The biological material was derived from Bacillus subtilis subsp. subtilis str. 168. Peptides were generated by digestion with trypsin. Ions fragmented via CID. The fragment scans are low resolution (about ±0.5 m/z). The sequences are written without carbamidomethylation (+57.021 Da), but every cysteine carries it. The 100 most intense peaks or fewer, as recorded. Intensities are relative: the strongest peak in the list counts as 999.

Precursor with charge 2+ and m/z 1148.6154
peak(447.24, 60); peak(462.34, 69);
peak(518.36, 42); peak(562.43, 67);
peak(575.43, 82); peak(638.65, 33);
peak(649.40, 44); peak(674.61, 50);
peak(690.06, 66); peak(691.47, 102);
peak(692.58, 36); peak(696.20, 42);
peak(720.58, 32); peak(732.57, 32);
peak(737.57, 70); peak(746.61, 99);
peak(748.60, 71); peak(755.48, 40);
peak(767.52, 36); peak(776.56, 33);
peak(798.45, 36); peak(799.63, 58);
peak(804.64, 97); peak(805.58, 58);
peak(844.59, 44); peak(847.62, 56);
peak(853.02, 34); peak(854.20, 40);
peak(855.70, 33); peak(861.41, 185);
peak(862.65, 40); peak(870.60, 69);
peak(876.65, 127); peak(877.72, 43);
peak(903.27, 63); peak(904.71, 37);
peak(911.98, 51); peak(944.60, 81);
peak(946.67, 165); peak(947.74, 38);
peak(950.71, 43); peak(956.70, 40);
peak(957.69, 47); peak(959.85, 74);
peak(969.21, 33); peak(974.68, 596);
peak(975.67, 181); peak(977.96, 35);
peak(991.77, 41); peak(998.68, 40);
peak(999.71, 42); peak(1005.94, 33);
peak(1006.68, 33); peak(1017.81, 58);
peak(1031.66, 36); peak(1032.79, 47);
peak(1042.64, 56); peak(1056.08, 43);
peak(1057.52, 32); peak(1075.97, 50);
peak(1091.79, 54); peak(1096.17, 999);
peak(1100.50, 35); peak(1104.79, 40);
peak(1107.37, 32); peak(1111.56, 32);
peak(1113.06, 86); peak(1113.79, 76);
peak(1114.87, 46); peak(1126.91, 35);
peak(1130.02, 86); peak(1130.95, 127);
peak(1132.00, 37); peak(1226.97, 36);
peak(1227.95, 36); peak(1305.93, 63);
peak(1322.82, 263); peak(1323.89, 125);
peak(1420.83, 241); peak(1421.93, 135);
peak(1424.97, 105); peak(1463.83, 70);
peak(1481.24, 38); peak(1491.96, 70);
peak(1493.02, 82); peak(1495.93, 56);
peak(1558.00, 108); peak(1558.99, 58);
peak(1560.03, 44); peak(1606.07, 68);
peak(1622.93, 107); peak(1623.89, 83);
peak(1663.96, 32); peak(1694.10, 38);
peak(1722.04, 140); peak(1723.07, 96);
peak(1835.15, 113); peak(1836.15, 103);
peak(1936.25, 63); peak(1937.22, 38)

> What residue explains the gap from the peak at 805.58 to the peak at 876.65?
The match is alanine (A): gap 71.07, residue mass 71.04.

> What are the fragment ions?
{"462.34": "y4", "575.43": "y5", "674.61": "y6", "805.58": "y7", "876.65": "y8", "991.77": "y9", "1322.82": "y12", "1493.02": "y14", "1606.07": "y15", "562.43": "b4", "691.47": "b5", "804.64": "b6", "974.68": "b8", "1420.83": "b12", "1491.96": "b13", "746.61": "b13 2+", "1622.93": "b14", "1722.04": "b15", "1835.15": "b16", "1936.25": "b17", "844.59": "b7-NH3", "956.70": "b8-H2O", "957.69": "b8-NH3", "776.56": "a6", "946.67": "a8", "1463.83": "a13", "861.41": "b7 or b15 2+", "692.58": "b5 13C", "877.72": "y8 13C", "975.67": "b8 13C", "1323.89": "y12 13C", "1421.93": "b12 13C", "1623.89": "b14 13C", "1723.07": "b15 13C", "1836.15": "b16 13C", "1937.22": "b17 13C"}

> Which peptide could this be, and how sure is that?
RYIEELGLPAYDAMVLTLTK
Match probability: 99%

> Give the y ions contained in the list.
y4, y5, y6, y7, y8, y9, y12, y14 and y15.